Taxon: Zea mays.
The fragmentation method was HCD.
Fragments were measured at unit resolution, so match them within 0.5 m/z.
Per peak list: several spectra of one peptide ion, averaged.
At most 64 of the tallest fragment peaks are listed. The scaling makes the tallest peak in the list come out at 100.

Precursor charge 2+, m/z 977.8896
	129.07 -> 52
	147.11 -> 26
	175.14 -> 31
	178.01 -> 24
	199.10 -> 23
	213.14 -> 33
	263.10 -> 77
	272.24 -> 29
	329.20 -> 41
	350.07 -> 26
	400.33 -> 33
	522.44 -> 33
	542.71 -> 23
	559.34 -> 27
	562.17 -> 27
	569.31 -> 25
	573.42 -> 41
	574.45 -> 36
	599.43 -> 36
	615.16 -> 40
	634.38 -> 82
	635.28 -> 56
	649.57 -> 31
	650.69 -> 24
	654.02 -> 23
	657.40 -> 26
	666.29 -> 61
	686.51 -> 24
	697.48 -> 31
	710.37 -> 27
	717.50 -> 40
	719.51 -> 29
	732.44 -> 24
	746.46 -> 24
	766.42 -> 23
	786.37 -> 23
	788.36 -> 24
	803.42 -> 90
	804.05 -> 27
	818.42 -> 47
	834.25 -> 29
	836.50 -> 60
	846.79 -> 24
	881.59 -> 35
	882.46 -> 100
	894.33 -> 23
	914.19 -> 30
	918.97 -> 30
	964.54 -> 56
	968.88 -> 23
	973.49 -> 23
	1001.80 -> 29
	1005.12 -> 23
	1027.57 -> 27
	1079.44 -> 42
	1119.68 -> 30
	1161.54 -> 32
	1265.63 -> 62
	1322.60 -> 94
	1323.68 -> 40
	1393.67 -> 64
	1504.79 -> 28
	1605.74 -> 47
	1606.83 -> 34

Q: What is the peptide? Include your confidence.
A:
#1 M(+15.99)DSPDAGGEDQSDSFAGPR	0.99

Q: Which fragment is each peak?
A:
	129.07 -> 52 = ?
	147.11 -> 26 = ?
	175.14 -> 31 = y1
	178.01 -> 24 = ?
	199.10 -> 23 = ?
	213.14 -> 33 = ?
	263.10 -> 77 = b2
	272.24 -> 29 = y2
	329.20 -> 41 = y3
	350.07 -> 26 = b3
	400.33 -> 33 = y4
	522.44 -> 33 = ?
	542.71 -> 23 = ?
	559.34 -> 27 = ?
	562.17 -> 27 = b5
	569.31 -> 25 = ?
	573.42 -> 41 = ?
	574.45 -> 36 = ?
	599.43 -> 36 = ?
	615.16 -> 40 = ?
	634.38 -> 82 = y6
	635.28 -> 56 = ?
	649.57 -> 31 = ?
	650.69 -> 24 = ?
	654.02 -> 23 = ?
	657.40 -> 26 = ?
	666.29 -> 61 = ?
	686.51 -> 24 = ?
	697.48 -> 31 = y14^2+
	710.37 -> 27 = ?
	717.50 -> 40 = ?
	719.51 -> 29 = ?
	732.44 -> 24 = y7-NH3
	746.46 -> 24 = ?
	766.42 -> 23 = ?
	786.37 -> 23 = ?
	788.36 -> 24 = ?
	803.42 -> 90 = y16^2+
	804.05 -> 27 = ?
	818.42 -> 47 = ?
	834.25 -> 29 = ?
	836.50 -> 60 = y8
	846.79 -> 24 = y17^2+
	881.59 -> 35 = ?
	882.46 -> 100 = ?
	894.33 -> 23 = ?
	914.19 -> 30 = ?
	918.97 -> 30 = ?
	964.54 -> 56 = y9
	968.88 -> 23 = parent-H2O^2+
	973.49 -> 23 = b10-H2O
	1001.80 -> 29 = ?
	1005.12 -> 23 = ?
	1027.57 -> 27 = ?
	1079.44 -> 42 = y10
	1119.68 -> 30 = ?
	1161.54 -> 32 = ?
	1265.63 -> 62 = y12
	1322.60 -> 94 = y13
	1323.68 -> 40 = y13 13C
	1393.67 -> 64 = y14
	1504.79 -> 28 = ?
	1605.74 -> 47 = y16
	1606.83 -> 34 = y16 13C

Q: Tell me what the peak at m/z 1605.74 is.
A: The ion y16 accounts for m/z 1605.74: the last 16 residues (PDAGGEDQSDSFAGPR), charge 1+.